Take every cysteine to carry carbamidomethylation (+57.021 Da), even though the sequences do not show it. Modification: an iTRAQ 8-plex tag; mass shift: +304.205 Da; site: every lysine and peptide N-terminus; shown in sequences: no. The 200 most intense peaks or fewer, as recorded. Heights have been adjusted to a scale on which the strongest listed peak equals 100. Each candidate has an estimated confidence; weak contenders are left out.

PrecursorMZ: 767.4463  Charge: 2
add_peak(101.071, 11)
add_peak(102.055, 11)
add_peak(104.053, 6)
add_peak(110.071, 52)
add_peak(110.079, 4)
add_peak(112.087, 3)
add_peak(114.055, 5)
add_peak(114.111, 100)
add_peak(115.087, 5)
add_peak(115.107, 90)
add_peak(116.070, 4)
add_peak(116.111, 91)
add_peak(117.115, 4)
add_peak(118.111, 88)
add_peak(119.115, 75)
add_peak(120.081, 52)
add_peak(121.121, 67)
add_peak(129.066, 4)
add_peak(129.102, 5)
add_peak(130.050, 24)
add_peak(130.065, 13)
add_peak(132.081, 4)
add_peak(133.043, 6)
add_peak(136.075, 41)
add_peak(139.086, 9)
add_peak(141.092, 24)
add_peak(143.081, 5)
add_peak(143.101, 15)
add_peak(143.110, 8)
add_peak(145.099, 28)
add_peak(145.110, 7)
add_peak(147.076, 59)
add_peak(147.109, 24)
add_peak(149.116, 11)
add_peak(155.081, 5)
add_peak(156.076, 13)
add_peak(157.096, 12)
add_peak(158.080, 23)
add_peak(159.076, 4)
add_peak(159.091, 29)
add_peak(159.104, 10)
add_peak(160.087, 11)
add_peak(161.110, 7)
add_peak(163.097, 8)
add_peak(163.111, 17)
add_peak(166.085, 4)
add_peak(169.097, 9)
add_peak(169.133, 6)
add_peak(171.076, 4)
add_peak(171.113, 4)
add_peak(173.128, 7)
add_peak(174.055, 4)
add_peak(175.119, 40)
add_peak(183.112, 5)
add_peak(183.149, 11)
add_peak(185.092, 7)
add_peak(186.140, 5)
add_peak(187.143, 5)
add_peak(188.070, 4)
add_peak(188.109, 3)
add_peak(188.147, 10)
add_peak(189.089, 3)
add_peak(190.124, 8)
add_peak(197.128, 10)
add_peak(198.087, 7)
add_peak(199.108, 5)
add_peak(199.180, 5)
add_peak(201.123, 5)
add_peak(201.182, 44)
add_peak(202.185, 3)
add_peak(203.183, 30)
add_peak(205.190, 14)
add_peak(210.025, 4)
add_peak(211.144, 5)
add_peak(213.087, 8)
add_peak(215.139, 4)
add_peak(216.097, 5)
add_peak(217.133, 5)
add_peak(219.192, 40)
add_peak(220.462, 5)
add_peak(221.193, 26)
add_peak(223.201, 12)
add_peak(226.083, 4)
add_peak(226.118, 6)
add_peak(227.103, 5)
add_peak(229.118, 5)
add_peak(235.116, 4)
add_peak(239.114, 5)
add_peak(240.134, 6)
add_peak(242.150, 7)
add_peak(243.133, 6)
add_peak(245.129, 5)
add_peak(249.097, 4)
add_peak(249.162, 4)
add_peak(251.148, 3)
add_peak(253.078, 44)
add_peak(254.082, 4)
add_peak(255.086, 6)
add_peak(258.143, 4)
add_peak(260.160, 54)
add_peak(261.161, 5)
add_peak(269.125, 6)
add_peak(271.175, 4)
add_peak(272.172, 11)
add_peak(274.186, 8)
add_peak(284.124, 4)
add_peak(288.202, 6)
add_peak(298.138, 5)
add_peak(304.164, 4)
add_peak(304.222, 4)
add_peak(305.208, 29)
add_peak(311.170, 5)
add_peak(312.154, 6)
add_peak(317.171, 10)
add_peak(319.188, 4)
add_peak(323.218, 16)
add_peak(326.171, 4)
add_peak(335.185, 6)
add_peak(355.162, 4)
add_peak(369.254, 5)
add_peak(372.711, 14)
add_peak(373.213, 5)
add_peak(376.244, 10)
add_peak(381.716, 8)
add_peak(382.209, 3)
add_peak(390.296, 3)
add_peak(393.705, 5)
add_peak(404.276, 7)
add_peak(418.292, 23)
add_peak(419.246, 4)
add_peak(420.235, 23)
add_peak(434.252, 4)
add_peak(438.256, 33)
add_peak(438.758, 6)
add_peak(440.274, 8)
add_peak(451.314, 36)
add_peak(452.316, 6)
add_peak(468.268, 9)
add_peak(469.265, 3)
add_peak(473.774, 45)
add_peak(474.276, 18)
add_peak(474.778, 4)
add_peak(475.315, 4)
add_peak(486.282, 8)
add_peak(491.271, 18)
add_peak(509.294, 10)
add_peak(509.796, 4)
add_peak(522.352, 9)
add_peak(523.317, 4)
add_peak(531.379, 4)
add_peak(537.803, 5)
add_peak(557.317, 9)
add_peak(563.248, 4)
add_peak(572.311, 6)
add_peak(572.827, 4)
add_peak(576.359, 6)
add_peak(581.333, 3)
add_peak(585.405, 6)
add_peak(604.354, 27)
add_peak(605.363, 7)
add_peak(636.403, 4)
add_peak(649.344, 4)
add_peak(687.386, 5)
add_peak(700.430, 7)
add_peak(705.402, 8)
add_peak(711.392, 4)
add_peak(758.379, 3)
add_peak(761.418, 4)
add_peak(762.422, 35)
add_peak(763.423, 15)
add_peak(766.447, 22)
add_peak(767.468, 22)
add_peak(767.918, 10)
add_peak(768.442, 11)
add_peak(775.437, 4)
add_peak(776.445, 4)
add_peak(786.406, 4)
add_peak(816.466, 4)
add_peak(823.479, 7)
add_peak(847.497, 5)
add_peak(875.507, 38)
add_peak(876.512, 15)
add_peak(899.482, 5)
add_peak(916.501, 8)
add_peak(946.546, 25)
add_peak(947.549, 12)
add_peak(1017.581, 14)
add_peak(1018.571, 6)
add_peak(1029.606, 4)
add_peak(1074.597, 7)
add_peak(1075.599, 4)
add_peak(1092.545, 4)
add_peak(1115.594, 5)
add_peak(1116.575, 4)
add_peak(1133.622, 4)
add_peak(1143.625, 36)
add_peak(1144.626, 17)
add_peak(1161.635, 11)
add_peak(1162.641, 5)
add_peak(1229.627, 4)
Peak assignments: 147.076: y1+ +Q; 260.160: y2+ +L; 420.235: b1+ +D; 491.271: b2+ +A; 604.354: b3+ +I; 705.402: b4+ +T; 762.422: b5+ +G; 875.507: b6+ +L; 946.546: b7+ +A; 1017.581: b8+ +A; 1074.597: b9+ +G; 1161.635: b10+ +S; 129.066: y1-H2O+; 130.050: y1-NH3+; 242.150: y2-H2O+; 243.133: y2-NH3+; 687.386: b4-H2O+; 1143.625: b10-H2O+; 576.359: a3+; 198.087: AGS-H2O internal; 216.097: AGS internal; 240.134: GSI-H2O internal; 258.143: GSI internal; 101.071: imm Q; 305.208: whole tag; 114.111: reporter; 115.107: reporter; 116.111: reporter; 117.115: reporter; 118.111: reporter; 119.115: reporter; 121.121: reporter; 261.161: y2+ isotope; 763.423: b5+ isotope; 876.512: b6+ isotope; 947.549: b7+ isotope; 1075.599: b9+ isotope; 1144.626: b10-H2O+ isotope; 1162.641: b10+ isotope
Peptide call: DAITGLAAGSILQ
How sure: confident
Modified residues: only the fixed ones; Molecular formula: C60[13C]7H116N17[15N]O22; Theoretical neutral mass: 1532.8717 Da; Error: +4.2 ppm; Source protein: Oplophorus-luciferin 2-monooxygenase non-catalytic subunit (C7M84_006062, A0A423TG08); Position in protein: 271-283; Precursor neutral mass: 1532.878 Da; Cleavage: one end was not made by the enzyme

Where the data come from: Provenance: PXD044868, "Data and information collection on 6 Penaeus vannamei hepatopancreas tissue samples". The sample derives from Penaeus vannamei. Recorded for this sample: material: hepatopancreas; treatment: white spot syndrome virus infection; time: 12 h post infection. Proteins were subjected to digestion with trypsin. Acquisition instrument: Q Exactive HF.